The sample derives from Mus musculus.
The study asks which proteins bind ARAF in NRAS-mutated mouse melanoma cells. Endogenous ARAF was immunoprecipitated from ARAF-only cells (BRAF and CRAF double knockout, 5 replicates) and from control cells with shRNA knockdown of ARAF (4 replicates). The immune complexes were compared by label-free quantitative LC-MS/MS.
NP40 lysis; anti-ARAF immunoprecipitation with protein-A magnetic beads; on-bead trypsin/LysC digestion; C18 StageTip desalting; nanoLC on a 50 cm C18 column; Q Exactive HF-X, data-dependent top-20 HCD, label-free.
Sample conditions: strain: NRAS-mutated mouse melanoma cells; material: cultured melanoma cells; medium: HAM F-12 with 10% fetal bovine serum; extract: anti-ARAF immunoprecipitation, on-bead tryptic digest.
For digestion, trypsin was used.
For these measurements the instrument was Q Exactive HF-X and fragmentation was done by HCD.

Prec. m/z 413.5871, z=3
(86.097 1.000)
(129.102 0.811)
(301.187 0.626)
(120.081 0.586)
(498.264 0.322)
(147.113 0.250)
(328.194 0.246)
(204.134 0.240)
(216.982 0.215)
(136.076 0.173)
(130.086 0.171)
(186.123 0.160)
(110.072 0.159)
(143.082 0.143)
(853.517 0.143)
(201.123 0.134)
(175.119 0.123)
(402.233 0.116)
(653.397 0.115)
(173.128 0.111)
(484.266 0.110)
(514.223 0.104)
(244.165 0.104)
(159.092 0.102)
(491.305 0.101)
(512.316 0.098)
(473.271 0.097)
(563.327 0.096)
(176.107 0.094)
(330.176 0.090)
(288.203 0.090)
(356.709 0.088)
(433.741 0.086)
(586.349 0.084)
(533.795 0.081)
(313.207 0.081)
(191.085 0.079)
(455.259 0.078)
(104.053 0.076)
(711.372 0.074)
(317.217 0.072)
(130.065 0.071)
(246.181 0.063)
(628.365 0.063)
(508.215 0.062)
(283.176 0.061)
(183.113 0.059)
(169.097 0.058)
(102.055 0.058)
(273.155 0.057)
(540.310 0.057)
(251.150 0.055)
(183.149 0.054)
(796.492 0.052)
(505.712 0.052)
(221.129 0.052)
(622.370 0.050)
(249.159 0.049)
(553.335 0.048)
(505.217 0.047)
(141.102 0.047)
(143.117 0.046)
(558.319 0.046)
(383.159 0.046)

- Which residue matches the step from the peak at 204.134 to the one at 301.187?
  Delta = 97.053; match: proline (P) (residue mass 97.053).

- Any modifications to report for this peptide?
  No, there is none to report.

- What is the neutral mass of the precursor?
  It comes to 1237.739 Da, via (m/z − 1.00728) × 3.

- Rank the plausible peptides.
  {"ISGKGPILATPGK": "99%"}

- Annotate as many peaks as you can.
  86.097 = imm. L/I, 129.102 = y1-H2O, 301.187 = y3, 147.113 = y1, 204.134 = y2, 130.086 = y1-NH3, 186.123 = y2-H2O, 853.517 = y9, 201.123 = b2, 402.233 = y4, 653.397 = b7, 173.128 = a2, 491.305 = y10++, 512.316 = a6, 473.271 = y5, 563.327 = y12++, 330.176 = internal-SGKG, 586.349 = y6, 455.259 = y5-H2O, 283.176 = y3-H2O, 183.113 = b2-H2O, 273.155 = internal-SGK, 540.310 = b6, 796.492 = y8

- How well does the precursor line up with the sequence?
  A theoretical m/z of 413.5871 puts the error at 0.0 ppm.